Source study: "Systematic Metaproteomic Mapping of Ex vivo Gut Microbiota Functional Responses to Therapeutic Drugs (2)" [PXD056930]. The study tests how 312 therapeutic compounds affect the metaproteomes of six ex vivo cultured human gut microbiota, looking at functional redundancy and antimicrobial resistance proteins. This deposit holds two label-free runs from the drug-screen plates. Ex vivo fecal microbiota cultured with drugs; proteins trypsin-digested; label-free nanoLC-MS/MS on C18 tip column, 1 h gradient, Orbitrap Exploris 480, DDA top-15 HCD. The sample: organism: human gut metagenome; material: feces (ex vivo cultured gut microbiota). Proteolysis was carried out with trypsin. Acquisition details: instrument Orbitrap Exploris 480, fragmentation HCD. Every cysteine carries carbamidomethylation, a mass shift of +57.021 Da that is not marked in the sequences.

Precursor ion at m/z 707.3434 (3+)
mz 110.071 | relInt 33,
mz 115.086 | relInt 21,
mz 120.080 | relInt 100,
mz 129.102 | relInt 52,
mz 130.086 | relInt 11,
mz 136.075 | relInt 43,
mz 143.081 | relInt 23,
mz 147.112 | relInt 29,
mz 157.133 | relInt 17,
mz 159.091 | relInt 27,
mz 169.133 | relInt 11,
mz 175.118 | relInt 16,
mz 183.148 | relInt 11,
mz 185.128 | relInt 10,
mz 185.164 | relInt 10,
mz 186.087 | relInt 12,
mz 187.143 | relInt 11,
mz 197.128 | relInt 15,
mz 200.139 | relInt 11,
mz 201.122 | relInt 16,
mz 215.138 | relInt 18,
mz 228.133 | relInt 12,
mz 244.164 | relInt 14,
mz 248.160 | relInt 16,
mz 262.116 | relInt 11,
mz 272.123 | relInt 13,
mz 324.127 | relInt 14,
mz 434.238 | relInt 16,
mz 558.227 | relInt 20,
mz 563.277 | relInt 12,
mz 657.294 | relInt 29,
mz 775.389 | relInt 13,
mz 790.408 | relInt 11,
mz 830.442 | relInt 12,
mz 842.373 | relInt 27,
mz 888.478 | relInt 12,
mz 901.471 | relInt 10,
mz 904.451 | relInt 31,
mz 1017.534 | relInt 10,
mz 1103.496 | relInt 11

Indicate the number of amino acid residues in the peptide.
18 residues long.

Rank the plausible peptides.
EGHYAVGQFNINNLEWTK, 99%

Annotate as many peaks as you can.
110.071 is Imm-H, 120.080 is Imm-F, 129.102 is y1-H2O, 130.086 is y1-NH3, 136.075 is Imm-Y, 147.112 is y1, 159.091 is Imm-W, 186.087 is int(GQ), 200.139 is int(NI-CO), 228.133 is int(NI), 248.160 is y2, 262.116 is int(FN), 324.127 is b3, 434.238 is y3, 558.227 is b5, 563.277 is y4, 657.294 is b6, 790.408 is y6, 842.373 is b8, 904.451 is y7, 1017.534 is y8, 1103.496 is b10

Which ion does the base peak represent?
The annotation at m/z 120.080 is Imm-F, which stands for the immonium ion of phenylalanine.